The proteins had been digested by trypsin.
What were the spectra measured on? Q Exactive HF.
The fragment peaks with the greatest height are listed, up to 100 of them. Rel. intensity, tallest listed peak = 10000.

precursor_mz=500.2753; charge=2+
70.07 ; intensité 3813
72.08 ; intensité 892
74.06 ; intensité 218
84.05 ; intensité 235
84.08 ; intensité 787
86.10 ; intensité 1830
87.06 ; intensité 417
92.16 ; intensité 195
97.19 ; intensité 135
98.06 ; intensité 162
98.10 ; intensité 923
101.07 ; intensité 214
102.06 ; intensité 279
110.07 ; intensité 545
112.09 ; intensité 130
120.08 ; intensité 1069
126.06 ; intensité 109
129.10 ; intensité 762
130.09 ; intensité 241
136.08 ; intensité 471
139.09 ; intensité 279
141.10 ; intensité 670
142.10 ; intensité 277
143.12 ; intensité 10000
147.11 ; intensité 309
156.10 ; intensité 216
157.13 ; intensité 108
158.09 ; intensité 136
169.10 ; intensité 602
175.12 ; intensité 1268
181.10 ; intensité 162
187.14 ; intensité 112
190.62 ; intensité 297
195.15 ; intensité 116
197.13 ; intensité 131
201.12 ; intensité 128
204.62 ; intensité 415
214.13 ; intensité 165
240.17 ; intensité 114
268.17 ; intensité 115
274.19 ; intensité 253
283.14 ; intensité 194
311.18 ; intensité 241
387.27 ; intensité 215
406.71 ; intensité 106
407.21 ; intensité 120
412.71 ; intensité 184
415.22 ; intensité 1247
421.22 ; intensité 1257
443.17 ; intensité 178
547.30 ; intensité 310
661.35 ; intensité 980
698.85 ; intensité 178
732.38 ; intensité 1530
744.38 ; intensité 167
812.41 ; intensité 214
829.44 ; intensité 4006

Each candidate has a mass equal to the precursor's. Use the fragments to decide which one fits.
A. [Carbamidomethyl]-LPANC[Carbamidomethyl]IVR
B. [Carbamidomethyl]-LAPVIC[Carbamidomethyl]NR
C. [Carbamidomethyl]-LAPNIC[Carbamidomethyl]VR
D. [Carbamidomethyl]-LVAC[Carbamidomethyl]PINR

The peptide is [Carbamidomethyl]-LPANC[Carbamidomethyl]IVR (A). b and y ions matched to peaks: 9 for A, 4 for B, 6 for C and 3 for D.

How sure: 90%
What each peak is: 70.07: P immonium; 72.08: V immonium; 86.10: L/I immonium; 87.06: N immonium; 112.09: R-NH3 immonium; 141.10: PA-CO internal; 143.12: a1; 158.09: y1-NH3; 169.10: PA internal; 175.12: y1; 240.17: a2; 268.17: b2; 274.19: y2; 283.14: PAN internal; 387.27: y3; 406.71: y7-NH3(2+); 415.22: y7(2+); 443.17: PANC[Carbamidomethyl] internal; 547.30: y4; 661.35: y5; 732.38: y6; 812.41: y7-NH3; 829.44: y7